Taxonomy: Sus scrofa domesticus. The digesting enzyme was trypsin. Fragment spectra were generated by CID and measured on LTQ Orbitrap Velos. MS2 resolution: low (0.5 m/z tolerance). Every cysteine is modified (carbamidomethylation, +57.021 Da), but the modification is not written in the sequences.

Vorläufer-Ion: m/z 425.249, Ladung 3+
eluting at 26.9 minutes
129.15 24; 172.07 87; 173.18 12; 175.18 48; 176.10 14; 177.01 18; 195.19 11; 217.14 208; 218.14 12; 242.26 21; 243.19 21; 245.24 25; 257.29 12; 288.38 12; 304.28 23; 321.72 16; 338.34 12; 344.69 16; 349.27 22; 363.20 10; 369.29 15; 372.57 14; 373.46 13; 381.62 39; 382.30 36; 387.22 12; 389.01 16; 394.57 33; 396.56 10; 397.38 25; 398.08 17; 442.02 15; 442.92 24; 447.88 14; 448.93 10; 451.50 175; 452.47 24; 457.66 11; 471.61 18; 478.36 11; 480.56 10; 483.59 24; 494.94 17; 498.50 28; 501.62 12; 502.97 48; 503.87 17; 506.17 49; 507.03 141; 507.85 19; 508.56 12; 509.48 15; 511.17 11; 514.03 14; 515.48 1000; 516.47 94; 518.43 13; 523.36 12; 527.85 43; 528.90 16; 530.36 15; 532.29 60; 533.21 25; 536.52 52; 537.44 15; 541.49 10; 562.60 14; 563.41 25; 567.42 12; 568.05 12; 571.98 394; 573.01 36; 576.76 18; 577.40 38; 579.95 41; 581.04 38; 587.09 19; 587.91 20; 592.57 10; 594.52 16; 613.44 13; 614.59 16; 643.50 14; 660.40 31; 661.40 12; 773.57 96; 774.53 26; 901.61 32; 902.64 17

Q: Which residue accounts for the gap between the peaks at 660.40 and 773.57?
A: The gap amounts to 113.17; the matching residue is leucine or isoleucine (L/I) at residue mass 113.08.

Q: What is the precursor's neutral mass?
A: (m/z − 1.00728) × 3 = 1272.725 Da.

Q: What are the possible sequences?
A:
  MIKKIQDLER | firm

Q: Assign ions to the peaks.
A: 175.18 = y1, 217.14 = a2, 245.24 = b2, 304.28 = y2, 451.50 = y7^2, 507.03 = y8-NH3^2, 515.48 = y8^2, 532.29 = y4, 533.21 = y4+i, 571.98 = y9^2, 660.40 = y5, 661.40 = y5+i, 773.57 = y6, 774.53 = y6+i, 901.61 = y7, 902.64 = y7+i

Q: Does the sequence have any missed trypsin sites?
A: The chain stayed uncut after K3 and K4, which makes 2.

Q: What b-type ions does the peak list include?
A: b2.